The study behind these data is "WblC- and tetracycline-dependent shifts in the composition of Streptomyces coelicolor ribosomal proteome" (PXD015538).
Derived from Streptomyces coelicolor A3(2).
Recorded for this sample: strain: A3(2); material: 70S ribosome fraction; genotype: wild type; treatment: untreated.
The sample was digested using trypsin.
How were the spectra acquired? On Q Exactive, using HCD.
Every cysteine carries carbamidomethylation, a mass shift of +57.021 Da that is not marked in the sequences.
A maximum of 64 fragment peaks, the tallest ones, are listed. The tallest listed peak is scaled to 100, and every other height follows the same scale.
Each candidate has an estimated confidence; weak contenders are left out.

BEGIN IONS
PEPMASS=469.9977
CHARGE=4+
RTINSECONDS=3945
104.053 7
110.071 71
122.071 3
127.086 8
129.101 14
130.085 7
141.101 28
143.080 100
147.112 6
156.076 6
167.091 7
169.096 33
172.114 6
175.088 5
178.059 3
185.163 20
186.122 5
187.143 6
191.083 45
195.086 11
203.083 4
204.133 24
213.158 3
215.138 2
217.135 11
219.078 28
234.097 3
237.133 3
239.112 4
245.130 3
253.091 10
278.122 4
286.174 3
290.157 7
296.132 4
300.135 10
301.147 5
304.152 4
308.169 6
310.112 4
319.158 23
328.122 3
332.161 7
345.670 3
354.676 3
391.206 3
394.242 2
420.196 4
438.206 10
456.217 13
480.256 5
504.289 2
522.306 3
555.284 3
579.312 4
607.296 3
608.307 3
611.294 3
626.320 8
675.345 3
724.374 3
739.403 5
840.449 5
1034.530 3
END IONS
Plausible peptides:
  SMIVPAMLGHTIAVHN(+0.98)GK [confident, 99%]
Modifications: deamidation on N16; Formula: C82H137N23O23S2; Source protein: Small ribosomal subunit protein uS19 (rpsS, Q9L0D6); Location: 38-55; Residues whose order the peaks leave open: S1-M2, V4-P5, A6-L8, G9-H10
Labelled peaks: 110.071 is H immonium, 191.083 is a(2), 169.096 is int(PA), 219.078 is b(2), 141.101 is int(PA-CO), 204.133 is y(2), 319.158 is y(3), 185.163 is int(IV-CO), 129.101 is y(1)-H2O, 456.217 is y(4), 195.086 is int(GH), 217.135 is int(MI-CO), 300.135 is int(PAM), 438.206 is y(4)-H2O, 253.091 is int(HN(+0.98)), 626.320 is y(6), 104.053 is M immonium, 167.091 is int(GH-CO), 332.161 is b(3), 130.085 is y(1)-NH3, 308.169 is int(LGH), 187.143 is int(TI-CO), 147.112 is y(1), 301.147 is y(3)-H2O, 175.088 is int(AM-CO), 840.449 is y(8), 480.256 is y(9)-H2O++, 739.403 is y(7), 186.122 is y(2)-H2O, 310.112 is int(HN(+0.98)G), 296.132 is int(GHT), 203.083 is int(AM), 239.112 is int(HT), 278.122 is int(GHT-H2O), 213.158 is int(IV), 245.130 is int(MI), 555.284 is y(5), 675.345 is y(13)++, 1034.530 is y(10), 237.133 is int(VH), 607.296 is int(PAMLGH), 286.174 is int(TIA), 215.138 is int(TI)